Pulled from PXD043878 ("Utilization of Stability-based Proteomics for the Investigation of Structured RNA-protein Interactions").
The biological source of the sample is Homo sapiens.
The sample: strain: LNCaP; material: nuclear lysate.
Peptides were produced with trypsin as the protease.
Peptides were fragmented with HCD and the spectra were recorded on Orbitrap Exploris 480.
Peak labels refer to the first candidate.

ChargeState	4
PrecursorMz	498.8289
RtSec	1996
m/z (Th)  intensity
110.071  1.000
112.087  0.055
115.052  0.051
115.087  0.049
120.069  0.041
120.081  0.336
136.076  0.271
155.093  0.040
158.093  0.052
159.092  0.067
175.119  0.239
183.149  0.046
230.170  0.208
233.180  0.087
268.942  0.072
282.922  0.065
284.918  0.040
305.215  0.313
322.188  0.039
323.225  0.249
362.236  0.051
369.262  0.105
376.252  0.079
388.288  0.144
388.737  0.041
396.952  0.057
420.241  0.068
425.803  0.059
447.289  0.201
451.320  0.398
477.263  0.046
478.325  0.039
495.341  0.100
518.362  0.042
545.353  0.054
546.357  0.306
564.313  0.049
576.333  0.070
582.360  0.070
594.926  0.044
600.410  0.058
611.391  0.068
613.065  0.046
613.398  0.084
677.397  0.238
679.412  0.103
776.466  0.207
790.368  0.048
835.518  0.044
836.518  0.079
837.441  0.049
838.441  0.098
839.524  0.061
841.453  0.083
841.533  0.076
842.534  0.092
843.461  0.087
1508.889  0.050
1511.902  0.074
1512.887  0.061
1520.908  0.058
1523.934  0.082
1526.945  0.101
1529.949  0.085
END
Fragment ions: 451.320 y1 +K(tmtpro), 582.360 y2 +M, 679.412 y3 +P, 776.466 y4 +P, 388.737 y4²⁺, 369.262 b1²⁺ +(tmtpro)-K(tmtpro), 425.803 b2²⁺ +I, 495.341 b3-NH3²⁺, 600.410 b5-NH3²⁺, 112.087 imm(R-NH3), 305.215 intact tag
Sequences that fit:
- (tmtpro)-K(tmtpro)IRPLPPMK(tmtpro) | 99%
PTMs: a TMTpro tag on the N-terminus, a TMTpro tag on K1 and a TMTpro tag on K9
Molecular formula: C74[13C]21H165N17[15N]6O19S
Backbone bonds with an ion: 6 of 8
From protein: Large ribosomal subunit protein uL2m (MRPL2, Q5T653)
Taxon: Homo sapiens
Observed mass: 1991.286 Da